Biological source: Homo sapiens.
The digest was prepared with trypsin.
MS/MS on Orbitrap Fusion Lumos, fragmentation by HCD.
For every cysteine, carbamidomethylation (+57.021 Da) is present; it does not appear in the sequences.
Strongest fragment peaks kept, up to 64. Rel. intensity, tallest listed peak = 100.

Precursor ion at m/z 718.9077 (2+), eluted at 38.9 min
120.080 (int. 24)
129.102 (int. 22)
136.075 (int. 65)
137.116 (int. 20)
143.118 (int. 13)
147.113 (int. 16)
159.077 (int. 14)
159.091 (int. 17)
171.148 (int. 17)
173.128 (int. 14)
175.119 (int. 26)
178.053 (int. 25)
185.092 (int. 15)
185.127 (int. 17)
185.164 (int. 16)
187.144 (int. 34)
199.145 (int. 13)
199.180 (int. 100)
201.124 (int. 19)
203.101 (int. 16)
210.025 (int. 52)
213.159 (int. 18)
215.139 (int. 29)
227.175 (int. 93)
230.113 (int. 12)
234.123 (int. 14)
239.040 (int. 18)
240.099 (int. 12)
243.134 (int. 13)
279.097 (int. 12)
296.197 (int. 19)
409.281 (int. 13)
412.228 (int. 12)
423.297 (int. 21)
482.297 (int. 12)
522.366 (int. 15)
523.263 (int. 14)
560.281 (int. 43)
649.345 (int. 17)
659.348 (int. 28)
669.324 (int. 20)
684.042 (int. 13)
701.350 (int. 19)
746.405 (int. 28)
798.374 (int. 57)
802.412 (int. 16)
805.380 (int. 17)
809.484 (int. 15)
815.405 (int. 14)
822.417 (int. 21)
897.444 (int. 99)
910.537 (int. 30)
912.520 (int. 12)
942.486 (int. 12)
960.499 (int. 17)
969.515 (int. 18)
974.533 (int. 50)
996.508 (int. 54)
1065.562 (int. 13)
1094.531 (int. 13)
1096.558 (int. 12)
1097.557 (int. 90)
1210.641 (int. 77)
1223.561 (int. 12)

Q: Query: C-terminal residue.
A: Lysine, symbol K.

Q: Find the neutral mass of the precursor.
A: It comes to 1435.801 Da, via (m/z − 1.00728) × 2.

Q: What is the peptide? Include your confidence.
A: IIITVVEEQEQK(+8.01) (0.99)

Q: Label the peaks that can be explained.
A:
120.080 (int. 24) unassigned
129.102 (int. 22) unassigned
136.075 (int. 65) unassigned
137.116 (int. 20) y1-H2O
143.118 (int. 13) unassigned
147.113 (int. 16) unassigned
159.077 (int. 14) unassigned
159.091 (int. 17) unassigned
171.148 (int. 17) unassigned
173.128 (int. 14) unassigned
175.119 (int. 26) unassigned
178.053 (int. 25) unassigned
185.092 (int. 15) unassigned
185.127 (int. 17) unassigned
185.164 (int. 16) unassigned
187.144 (int. 34) unassigned
199.145 (int. 13) unassigned
199.180 (int. 100) a2
201.124 (int. 19) unassigned
203.101 (int. 16) unassigned
210.025 (int. 52) unassigned
213.159 (int. 18) unassigned
215.139 (int. 29) unassigned
227.175 (int. 93) b2
230.113 (int. 12) unassigned
234.123 (int. 14) unassigned
239.040 (int. 18) unassigned
240.099 (int. 12) unassigned
243.134 (int. 13) unassigned
279.097 (int. 12) unassigned
296.197 (int. 19) unassigned
409.281 (int. 13) unassigned
412.228 (int. 12) y3
423.297 (int. 21) b4-H2O
482.297 (int. 12) unassigned
522.366 (int. 15) b5-H2O
523.263 (int. 14) y4-NH3
560.281 (int. 43) unassigned
649.345 (int. 17) unassigned
659.348 (int. 28) unassigned
669.324 (int. 20) y5
684.042 (int. 13) unassigned
701.350 (int. 19) unassigned
746.405 (int. 28) unassigned
798.374 (int. 57) y6
802.412 (int. 16) unassigned
805.380 (int. 17) unassigned
809.484 (int. 15) unassigned
815.405 (int. 14) unassigned
822.417 (int. 21) unassigned
897.444 (int. 99) y7
910.537 (int. 30) unassigned
912.520 (int. 12) unassigned
942.486 (int. 12) unassigned
960.499 (int. 17) unassigned
969.515 (int. 18) unassigned
974.533 (int. 50) unassigned
996.508 (int. 54) y8
1065.562 (int. 13) unassigned
1094.531 (int. 13) unassigned
1096.558 (int. 12) unassigned
1097.557 (int. 90) y9
1210.641 (int. 77) y10
1223.561 (int. 12) unassigned

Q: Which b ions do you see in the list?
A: b2.